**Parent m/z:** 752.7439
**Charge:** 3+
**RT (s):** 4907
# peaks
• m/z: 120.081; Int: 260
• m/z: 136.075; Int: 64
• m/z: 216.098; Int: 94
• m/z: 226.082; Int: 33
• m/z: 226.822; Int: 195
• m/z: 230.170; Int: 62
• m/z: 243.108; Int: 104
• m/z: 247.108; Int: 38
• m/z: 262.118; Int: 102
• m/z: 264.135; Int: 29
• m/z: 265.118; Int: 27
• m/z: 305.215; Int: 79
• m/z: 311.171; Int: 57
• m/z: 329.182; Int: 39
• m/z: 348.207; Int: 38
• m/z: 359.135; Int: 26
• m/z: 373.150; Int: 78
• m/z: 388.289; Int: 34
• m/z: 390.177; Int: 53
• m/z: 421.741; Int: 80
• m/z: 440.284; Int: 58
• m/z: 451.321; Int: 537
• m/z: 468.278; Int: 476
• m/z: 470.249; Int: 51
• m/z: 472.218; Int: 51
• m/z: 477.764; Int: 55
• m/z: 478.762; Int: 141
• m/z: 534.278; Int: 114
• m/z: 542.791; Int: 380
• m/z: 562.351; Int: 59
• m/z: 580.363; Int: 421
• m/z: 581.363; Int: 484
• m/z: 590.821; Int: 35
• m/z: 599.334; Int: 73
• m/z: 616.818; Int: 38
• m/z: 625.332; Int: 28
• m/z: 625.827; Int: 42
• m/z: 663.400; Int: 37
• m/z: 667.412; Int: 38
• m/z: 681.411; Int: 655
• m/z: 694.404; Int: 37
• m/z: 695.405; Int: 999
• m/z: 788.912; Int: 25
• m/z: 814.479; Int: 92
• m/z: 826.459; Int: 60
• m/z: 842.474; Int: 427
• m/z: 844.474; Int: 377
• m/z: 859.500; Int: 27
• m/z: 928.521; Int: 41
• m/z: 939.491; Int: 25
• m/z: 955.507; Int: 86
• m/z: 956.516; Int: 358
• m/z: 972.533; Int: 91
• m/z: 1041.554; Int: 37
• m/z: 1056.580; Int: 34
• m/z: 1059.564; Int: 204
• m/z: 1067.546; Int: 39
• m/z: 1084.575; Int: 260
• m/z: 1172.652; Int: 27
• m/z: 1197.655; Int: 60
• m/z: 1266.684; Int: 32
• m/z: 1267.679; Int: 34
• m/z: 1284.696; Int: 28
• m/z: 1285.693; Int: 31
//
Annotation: y1 +K(tmtpro) at 451.321; y2 +E at 580.363; y3 +T at 681.411; y4 +Y at 844.474; y5 +Q at 972.533; y6 +S at 1059.564; y7 +L at 1172.652; b1 +(tmtpro)-Y at 468.278; b2 +L at 581.363; b3 +N at 695.405; b4 +F at 842.474; b5 +N at 956.516; b6 +Q at 1084.575; b7 +L at 1197.655; b8 +S at 1284.696; y2-H2O at 562.351; y3-H2O at 663.400; y4-H2O at 826.459; y5-NH3 at 955.507; y5-H2O++ at 477.764; y6-H2O at 1041.554; b5-NH3 at 939.491; b6-NH3 at 1067.546; b8-H2O at 1266.684; a1 at 440.284; a3 at 667.412; a4 at 814.479; a5 at 928.521; a6 at 1056.580; SQ internal at 216.098; NQ internal at 243.108; YT-H2O internal at 247.108; NF internal at 262.118; YT internal at 265.118; QLS-H2O internal at 311.171; QLS internal at 329.182; FNQ internal at 390.177; immonium F at 120.081; immonium Y at 136.075; tag ion at 305.215; b8-H2O iso1 at 1267.679; b8 iso1 at 1285.693
Proposed sequence: (tmtpro)-YLNFNQLSQYTEK(tmtpro)
Conf.: almost certain, 99%
Theoretical neutral mass: 2255.2083 Da | Mass error: +0.7 ppm | Matched intensity: 81% | Bond coverage: 12 of 12 | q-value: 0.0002

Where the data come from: Enzymatic digestion was performed using trypsin. Measured on Orbitrap Fusion Lumos.